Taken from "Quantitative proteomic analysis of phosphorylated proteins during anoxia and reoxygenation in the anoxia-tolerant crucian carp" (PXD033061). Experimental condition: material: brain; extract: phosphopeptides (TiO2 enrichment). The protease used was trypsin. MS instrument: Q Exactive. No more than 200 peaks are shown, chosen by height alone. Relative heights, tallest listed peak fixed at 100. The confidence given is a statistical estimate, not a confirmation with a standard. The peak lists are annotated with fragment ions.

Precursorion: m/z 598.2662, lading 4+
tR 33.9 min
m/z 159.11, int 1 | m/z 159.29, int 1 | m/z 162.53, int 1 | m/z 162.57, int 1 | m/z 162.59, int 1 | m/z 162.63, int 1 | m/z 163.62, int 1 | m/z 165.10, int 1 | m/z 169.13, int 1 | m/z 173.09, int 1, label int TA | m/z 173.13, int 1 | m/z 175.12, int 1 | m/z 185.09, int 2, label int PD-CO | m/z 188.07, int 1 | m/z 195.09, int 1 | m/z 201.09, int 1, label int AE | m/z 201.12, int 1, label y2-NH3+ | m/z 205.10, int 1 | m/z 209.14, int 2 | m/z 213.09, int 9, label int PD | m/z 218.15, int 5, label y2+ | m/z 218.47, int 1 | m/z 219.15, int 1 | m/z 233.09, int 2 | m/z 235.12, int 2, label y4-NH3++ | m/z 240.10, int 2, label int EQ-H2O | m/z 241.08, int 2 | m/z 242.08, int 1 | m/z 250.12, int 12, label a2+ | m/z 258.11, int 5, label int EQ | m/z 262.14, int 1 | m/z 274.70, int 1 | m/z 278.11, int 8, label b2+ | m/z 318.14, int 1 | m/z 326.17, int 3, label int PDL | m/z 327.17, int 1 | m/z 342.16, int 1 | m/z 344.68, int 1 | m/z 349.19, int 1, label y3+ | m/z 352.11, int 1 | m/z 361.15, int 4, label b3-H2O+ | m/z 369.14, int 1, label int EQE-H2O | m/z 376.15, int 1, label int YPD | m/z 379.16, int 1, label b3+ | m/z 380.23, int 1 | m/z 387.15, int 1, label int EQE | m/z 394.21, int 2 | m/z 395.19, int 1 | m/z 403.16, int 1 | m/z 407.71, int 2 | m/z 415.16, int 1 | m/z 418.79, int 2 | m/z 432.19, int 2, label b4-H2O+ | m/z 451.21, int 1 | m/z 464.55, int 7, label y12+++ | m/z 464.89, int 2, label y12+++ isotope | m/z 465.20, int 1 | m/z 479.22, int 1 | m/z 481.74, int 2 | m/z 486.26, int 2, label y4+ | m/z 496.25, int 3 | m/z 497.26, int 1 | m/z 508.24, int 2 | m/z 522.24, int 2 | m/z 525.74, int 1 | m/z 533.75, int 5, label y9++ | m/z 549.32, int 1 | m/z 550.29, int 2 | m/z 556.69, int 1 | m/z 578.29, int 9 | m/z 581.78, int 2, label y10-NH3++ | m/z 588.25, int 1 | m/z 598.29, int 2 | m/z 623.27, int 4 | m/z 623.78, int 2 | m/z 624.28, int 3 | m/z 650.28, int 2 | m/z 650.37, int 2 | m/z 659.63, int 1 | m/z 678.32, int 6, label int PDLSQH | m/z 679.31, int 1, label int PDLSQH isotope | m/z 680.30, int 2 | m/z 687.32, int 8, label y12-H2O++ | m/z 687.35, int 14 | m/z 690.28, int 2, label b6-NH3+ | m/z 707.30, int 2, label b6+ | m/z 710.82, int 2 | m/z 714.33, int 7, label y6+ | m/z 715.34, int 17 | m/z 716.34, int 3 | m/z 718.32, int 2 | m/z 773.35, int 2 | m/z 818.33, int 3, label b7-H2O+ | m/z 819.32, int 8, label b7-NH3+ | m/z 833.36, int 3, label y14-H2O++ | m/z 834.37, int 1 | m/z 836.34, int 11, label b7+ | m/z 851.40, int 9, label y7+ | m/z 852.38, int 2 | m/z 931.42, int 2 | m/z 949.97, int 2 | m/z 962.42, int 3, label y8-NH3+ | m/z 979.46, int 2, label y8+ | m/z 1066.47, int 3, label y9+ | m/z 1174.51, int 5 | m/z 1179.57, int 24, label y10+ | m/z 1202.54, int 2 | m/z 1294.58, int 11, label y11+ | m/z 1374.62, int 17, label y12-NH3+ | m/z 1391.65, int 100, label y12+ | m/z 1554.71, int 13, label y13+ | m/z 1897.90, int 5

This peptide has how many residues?
20 residues.

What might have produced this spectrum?
NYTAEQEYPDLSQHNNHMAK
Certainty: 99%

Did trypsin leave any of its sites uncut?
The peptide contains none.

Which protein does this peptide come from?
creatine kinase (ckbb, A0A6P6RNX1, Carassius auratus), residues 13 to 32.